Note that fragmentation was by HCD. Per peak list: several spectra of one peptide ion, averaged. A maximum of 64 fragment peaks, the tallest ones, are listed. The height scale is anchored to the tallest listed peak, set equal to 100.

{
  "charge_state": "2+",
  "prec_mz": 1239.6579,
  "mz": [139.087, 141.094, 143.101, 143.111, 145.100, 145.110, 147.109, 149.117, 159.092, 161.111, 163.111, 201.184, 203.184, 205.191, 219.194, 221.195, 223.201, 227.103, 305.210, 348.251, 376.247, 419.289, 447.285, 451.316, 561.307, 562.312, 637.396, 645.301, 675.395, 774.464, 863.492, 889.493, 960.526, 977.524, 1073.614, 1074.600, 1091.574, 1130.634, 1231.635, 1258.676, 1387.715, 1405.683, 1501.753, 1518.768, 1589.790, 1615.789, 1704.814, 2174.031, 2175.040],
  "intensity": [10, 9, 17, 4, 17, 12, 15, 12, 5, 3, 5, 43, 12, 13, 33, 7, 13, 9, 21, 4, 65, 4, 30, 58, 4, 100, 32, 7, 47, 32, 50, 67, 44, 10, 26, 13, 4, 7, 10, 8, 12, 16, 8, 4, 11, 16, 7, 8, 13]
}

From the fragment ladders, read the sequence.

The uncharged mass of the precursor at m/z 1239.6579 (2+) is 2477.301 Da.

We read the y series from the C-terminus, starting from water plus a proton (19.018):
y1 451.316: +432.298 = K(+304.21)
y2 637.396: +186.080 = W
y4 863.492: +226.096 = possibly E + P
y5 977.524: +114.032 = N
y6 1091.574: +114.050 = N
y ion 1405.683: +314.109 = a gap of unknown composition
y ion 1518.768: +113.085 = L/I
y ion 1589.790: +71.022 = A
y ion 1704.814: +115.024 = D
Difference between MH+ and the last y ion: 773.49 = a gap of unknown composition

b series, read from the N-terminus, starting from a proton (1.007):
b1 376.247: +375.240 = A with the terminal +304.21
b2 447.285: +71.038 = A
b3 562.312: +115.027 = D
b4 675.395: +113.083 = L/I
b5 774.464: +99.069 = V
b6 889.493: +115.029 = D
b7 960.526: +71.033 = A
b8 1073.614: +113.088 = L/I
b9 1130.634: +57.020 = G
b10 1258.676: +128.042 = Q
b11 1387.715: +129.039 = E
b12 1501.753: +114.038 = N
b13 1615.789: +114.036 = N

Result: (+304.21)-AADLVDALGQENN[226.096 Da]WK(+304.21), incomplete where a mass is shown. L = Leu or Ile.

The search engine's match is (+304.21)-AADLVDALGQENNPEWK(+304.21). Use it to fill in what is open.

Gap 226.096 -> PE (226.095)
The peptide's calculated mass is 2477.301 Da.

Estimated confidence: very strong
What each peak is:
mz,ion
159.09,imm W
227.10,internal-PE
305.21,cleaved tag
348.25,a1+
376.25,b1+
419.29,a2+
447.29,b2+
451.32,y1+
562.31,b3+
637.40,y2+
675.40,b4+
774.46,b5+
863.49,y4+
889.49,b6+
960.53,b7+
977.52,y5+
1073.61,b8+
1074.60,b8+ iso1
1091.57,y6+
1130.63,b9+
1258.68,b10+
1387.72,b11+
1405.68,y9+
1501.75,b12+
1518.77,y10+
1589.79,y11+
1615.79,b13+
1704.81,y12+